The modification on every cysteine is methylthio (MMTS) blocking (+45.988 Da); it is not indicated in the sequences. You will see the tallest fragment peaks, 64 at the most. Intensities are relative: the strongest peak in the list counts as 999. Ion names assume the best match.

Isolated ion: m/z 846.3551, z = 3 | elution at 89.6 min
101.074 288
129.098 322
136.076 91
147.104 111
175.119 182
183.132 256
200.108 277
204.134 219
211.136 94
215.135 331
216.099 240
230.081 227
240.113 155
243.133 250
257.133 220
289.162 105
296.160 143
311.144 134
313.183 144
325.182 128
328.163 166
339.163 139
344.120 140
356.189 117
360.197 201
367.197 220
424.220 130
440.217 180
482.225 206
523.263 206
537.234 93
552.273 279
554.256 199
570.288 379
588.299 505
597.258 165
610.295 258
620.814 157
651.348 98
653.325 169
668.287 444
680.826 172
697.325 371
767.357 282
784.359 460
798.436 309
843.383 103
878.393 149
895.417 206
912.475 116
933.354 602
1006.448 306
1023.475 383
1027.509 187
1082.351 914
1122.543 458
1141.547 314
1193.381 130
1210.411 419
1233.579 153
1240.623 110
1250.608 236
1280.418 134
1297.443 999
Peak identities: {"175.12": "y1", "289.16": "y2", "360.20": "y3", "523.26": "y4", "610.30": "y5", "697.33": "y6", "784.36": "y7", "933.35": "y8", "1082.35": "y9", "1210.41": "y10", "1297.44": "y11", "588.30": "b5", "798.44": "b7", "912.48": "b8", "1027.51": "b9", "1141.55": "b10", "1240.62": "b11", "620.81": "b11^2", "1193.38": "y10-17", "1280.42": "y11-17", "570.29": "b5-18", "216.10": "int(SQ)", "344.12": "int(NDN)", "440.22": "int(PIND)", "554.26": "int(PINDN)", "653.33": "int(PINDNV)", "136.08": "Imm-Y"}
Peptide matches:
  KQETTPINDNVSQCCSSSYANR, near certain
Molecular formula: C99H161N31O39S4
Calculated monoisotopic mass: 2536.0451 Da
Mass error: -0.6 ppm
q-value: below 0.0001
Taxon: Gallus gallus
Residues the ladder does not order: K1-T5, P6-I7
Another precursor seems to contribute: ELAQQVQQVADDYGK/2 at m/z 846.42, with y2 204.13, b2 243.13, y3 367.20, y4 482.23, y6 668.29, y7 767.36, y8 895.42, y9 1023.48, y10 1122.54, y11 1250.61

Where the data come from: The sample was prepared from Gallus gallus. Sample details: strain: specific-pathogen-free White Leghorn; material: spleen; time: 4 days post-infection. The digestion used trypsin. Spectra from Q Exactive.